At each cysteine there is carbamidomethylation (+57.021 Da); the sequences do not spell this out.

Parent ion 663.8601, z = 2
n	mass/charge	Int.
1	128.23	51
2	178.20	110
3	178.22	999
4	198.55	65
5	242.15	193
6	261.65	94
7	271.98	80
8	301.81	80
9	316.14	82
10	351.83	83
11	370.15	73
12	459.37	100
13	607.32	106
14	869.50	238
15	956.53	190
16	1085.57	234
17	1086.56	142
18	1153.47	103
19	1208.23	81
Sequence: IQESPGK(gg)VAAGR
Probability correct: 0.90
PTMs: a diglycine remnant of ubiquitin on K7 | Calculated mass: 1325.7052 Da | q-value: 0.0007 | Order not shown by the fragments: P5-R12
Annotation: 242.15 -> b2; 607.32 -> y11++; 869.50 -> y8; 956.53 -> y9; 1085.57 -> y10

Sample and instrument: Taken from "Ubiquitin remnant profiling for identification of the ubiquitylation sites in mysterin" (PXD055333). organism=Homo sapiens. Conditions of this sample: strain: HEK293T; material: cells; genotype: mysterin RING finger mutant (H4014N) overexpression; extract: K-ε-GG ubiquitin remnant peptide enrichment. Digestion enzyme: trypsin. The measurements used Orbitrap Fusion Lumos as the mass spectrometer and HCD for fragmentation.